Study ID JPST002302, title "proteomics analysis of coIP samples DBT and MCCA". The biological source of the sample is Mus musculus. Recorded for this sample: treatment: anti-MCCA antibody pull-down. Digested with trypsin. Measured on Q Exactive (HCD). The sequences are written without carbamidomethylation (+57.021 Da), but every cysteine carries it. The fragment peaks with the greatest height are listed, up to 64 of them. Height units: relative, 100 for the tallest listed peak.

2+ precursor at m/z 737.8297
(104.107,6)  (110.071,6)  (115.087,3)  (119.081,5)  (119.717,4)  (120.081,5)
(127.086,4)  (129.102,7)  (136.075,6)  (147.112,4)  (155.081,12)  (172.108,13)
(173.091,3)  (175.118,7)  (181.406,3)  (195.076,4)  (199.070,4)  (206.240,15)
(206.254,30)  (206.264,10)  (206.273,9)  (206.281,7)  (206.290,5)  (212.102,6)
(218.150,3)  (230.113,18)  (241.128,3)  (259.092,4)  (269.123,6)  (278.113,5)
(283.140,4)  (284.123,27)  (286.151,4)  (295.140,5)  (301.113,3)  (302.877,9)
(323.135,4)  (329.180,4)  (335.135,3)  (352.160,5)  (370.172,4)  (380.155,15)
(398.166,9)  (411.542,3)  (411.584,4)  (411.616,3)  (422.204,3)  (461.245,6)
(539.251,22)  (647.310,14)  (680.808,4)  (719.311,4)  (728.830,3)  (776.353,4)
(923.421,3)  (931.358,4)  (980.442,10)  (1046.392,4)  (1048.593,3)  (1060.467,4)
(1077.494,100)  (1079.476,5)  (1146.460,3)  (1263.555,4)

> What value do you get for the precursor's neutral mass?
A neutral mass of 1473.645 Da follows from (m/z − 1.00728) × 2.

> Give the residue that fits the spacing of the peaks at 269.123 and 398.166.
Observed difference: 129.043. Matching residue: glutamine (Q) with deamidation. Residue mass: 129.043.

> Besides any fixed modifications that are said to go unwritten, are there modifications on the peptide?
The answer is yes: deamidation on Q5.

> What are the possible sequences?
1. GGPGQ[Deamidated]PGFEGEQGTR, 99%

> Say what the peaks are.
y1+	175.12
y4+	461.25
y6+	647.31
y7+	776.35
y8+	923.42
y9+	980.44
y10+	1077.49
y10++	539.25
y12+	1263.56
y13++	680.81
b3+	212.10
b4+	269.12
b5+	398.17
y10-NH3+	1060.47
b5-H2O+	380.16
a4+	241.13
a5+	370.17
precursor-H2O++	728.83
int(GP-CO)	127.09
int(GP)	155.08
int(PGQ[Deamidated])	284.12
F immonium	120.08

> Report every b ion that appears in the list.
b3, b4 and b5.

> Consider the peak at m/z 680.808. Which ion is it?
Peak at m/z 680.808, assigned y13++: the last 13 residues (PGQPGFEGEQGTR), charge 2+.